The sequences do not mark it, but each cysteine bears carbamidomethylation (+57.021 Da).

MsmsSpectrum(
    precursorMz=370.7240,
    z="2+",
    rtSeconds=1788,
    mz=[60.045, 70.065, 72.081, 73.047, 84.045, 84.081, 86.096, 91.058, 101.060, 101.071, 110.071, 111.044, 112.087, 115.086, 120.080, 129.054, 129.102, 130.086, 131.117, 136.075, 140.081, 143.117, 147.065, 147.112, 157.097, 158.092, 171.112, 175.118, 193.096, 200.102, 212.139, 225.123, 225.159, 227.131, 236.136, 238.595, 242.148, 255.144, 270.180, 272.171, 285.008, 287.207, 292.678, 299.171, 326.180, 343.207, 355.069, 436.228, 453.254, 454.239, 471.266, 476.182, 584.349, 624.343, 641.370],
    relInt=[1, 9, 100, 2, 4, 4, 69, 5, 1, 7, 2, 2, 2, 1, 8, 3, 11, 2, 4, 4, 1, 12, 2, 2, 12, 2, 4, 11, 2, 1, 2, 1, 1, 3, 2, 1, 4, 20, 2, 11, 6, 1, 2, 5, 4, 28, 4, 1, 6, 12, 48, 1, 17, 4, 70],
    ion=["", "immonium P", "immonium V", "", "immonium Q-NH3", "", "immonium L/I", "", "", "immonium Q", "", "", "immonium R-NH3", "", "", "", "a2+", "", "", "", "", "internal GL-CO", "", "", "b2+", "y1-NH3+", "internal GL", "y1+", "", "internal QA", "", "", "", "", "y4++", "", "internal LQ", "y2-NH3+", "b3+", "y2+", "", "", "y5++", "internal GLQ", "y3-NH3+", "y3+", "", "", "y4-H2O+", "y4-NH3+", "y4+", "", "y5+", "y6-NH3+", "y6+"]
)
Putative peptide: VGLQAPR - 0.99
Chemical formula: C32H57N11O9; Monoisotopic mass: 739.4341 Da; Precursor error: -0.8 ppm; Share of listed intensity explained: 88%; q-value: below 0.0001; Precursor neutral mass: 739.433 Da; Order not fixed by the main ion series: none

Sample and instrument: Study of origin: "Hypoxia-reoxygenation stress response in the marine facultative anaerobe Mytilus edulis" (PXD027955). Organism: Mytilus edulis. The protease used was trypsin. Acquired on Q Exactive.